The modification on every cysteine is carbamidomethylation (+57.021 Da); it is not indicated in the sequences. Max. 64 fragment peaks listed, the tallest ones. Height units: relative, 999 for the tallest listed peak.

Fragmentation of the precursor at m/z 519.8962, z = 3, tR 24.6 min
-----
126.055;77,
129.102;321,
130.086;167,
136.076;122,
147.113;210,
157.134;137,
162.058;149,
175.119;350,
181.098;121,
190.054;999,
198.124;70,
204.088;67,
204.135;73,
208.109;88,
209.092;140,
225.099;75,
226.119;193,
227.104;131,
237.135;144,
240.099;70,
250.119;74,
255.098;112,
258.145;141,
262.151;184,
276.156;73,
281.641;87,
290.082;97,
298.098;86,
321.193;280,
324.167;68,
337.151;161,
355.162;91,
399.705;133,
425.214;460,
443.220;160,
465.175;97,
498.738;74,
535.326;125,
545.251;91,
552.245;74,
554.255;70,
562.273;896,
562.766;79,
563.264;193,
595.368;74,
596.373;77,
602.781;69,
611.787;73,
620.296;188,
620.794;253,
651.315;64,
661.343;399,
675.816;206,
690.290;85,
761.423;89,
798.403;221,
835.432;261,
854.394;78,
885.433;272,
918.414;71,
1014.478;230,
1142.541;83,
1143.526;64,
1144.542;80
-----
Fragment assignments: 175.119 y1 | 262.151 y2 | 425.214 y3 | 562.273 y4 | 281.641 y4²⁺ | 661.343 y5 | 798.403 y6 | 399.705 y6²⁺ | 885.433 y7 | 443.220 y7²⁺ | 1014.478 y8 | 1142.541 y9 | 620.296 y10²⁺ | 545.251 y4-NH3 | 498.738 y8-H2O²⁺ | 562.766 y9-H2O²⁺ | 563.264 y9-NH3²⁺ | 611.787 y10-NH3²⁺ | 675.816 y11-NH3²⁺ | 198.124 internal-QP-CO | 225.099 internal-SH | 226.119 internal-QP | 237.135 internal-HV | 324.167 internal-SHV | 337.151 internal-PQE-H2O | 355.162 internal-PQE | 136.076 imm. Y | 620.794 y10²⁺ 13C
Peptide matches: {"(+43.01)-M(+15.99)QPQESHVHYSR": "strong, 90%"}
PTMs: carbamylation on the N-terminus and oxidation on M1
Elemental formula: C64H96N22O22S
Monoisotopic mass: 1556.6790 Da
Mass error: -7.9 ppm
Bond coverage: 10 of 11
Organism: Homo sapiens

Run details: The sample is from Homo sapiens. The sample: clinical group: histologically normal; time: fetal; material: liver; extract: basic reversed-phase peptide fractionation; method: basic reversed-phase fractionation, LTQ Orbitrap Elite; fraction: 09. Protease: trypsin. The experiment used HCD for fragmentation.